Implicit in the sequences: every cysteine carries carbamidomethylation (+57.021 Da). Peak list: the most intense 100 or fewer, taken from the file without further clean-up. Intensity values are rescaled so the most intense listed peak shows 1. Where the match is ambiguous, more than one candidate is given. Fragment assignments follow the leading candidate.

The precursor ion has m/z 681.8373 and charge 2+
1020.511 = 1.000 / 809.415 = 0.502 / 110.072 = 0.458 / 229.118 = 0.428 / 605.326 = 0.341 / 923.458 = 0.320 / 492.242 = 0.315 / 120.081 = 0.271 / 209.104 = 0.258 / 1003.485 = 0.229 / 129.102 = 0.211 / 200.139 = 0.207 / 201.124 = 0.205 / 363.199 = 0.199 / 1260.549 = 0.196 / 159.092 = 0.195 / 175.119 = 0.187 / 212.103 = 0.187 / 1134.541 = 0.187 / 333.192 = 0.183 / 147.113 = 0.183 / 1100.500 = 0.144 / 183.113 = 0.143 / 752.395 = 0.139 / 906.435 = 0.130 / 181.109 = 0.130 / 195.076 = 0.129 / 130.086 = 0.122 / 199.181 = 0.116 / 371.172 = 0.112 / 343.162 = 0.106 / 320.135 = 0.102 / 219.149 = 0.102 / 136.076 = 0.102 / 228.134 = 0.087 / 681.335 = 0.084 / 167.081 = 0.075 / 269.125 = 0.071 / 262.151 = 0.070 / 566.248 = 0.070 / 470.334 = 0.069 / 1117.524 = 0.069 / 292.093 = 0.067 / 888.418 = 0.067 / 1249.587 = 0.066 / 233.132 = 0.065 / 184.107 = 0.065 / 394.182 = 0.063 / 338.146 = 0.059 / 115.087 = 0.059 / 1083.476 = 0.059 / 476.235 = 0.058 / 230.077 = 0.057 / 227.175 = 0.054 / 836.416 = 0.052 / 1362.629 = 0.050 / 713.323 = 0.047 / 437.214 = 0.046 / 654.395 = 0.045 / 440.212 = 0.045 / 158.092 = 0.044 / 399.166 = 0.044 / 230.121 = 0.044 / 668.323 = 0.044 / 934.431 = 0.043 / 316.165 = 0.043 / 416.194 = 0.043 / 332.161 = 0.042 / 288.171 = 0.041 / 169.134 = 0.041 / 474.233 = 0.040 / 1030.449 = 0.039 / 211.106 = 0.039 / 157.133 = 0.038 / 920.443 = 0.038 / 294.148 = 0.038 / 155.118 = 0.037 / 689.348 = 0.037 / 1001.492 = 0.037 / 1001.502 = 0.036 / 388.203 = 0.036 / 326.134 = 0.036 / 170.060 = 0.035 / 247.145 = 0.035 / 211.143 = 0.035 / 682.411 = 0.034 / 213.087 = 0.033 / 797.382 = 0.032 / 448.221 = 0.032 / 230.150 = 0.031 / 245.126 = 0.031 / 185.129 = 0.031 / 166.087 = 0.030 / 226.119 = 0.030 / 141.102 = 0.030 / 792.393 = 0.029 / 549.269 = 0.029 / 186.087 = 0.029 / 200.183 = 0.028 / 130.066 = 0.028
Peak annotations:
120.081  Imm-F
158.092  y_1-NH3
175.119  y_1
184.107  internal-NP-CO
201.124  a_2
211.106  b_2-H2O
212.103  internal-NP
229.118  b_2
230.077  internal-DN
230.121  b_2 13C
245.126  y_2-NH3
262.151  y_2
269.125  internal-PNG
326.134  b_3-NH3
343.162  b_3
363.199  y_3
416.194  internal-PNGF
440.212  b_4
474.233  y_4-H2O
492.242  y_4
605.326  y_5
752.395  y_6
792.393  y_7-NH3
809.415  y_7
906.435  y_8-NH3
923.458  y_8
1003.485  y_9-NH3
1020.511  y_9
1117.524  y_10-NH3
1249.587  y_11
Candidate peptides: {"LDNPNGFIETSR": 0.99}
Error: +1.8 ppm; Matched intensity: 49%; Cleavages seen: 11 of 11; Order not fixed by the main ion series: none

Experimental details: The study covers Spodoptera frugiperda and Trichoplusia ni. Conditions of this sample: strain: Sf21; material: cells; extract: tryptic peptides, high pH reversed-phase prefractionated; method: MaxQuant Andromeda peak list, HCD FTMS. Cleavage enzyme: trypsin. Note that fragments of known charge are reported as if singly charged.